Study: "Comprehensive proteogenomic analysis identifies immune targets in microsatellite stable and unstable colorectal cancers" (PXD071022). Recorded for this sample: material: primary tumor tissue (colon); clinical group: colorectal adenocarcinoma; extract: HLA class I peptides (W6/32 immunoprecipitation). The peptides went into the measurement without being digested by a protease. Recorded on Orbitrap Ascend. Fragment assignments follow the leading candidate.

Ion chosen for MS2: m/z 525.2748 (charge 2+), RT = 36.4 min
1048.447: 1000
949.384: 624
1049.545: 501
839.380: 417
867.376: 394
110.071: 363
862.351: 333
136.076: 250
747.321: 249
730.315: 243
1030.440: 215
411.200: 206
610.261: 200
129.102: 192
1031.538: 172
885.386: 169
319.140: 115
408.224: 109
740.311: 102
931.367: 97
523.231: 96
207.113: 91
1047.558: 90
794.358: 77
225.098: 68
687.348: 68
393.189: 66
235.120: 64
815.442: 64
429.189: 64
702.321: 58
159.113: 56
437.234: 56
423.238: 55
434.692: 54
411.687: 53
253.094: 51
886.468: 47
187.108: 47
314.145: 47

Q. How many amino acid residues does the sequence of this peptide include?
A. It has 9 residues.

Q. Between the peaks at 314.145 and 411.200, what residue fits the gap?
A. The peaks are 97.055 apart, matching proline (P) with residue mass 97.053.

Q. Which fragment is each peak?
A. y(3) +HSA = 314.145; y(4) +P = 411.200; y(6) +YL = 687.348; y(7) +K = 815.442; y(7)^2+ = 408.224; y(8) +A = 886.468; b(7)^2+ = 437.234; y(4)-18 = 393.189; a(2) = 207.113; p = 1049.545; H immonium = 110.071; Y immonium = 136.076

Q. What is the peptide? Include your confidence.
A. YAKYLPHSA
Probability correct: 99%
Probably mixed in: VSDHSGFHY [z=2] - b(2) = 187.108; y(2) = 319.140; y(4) = 523.231; y(5) = 610.261; b(7) = 730.315; y(6) = 747.321; y(7) = 862.351; b(8) = 867.376; y(8) = 949.384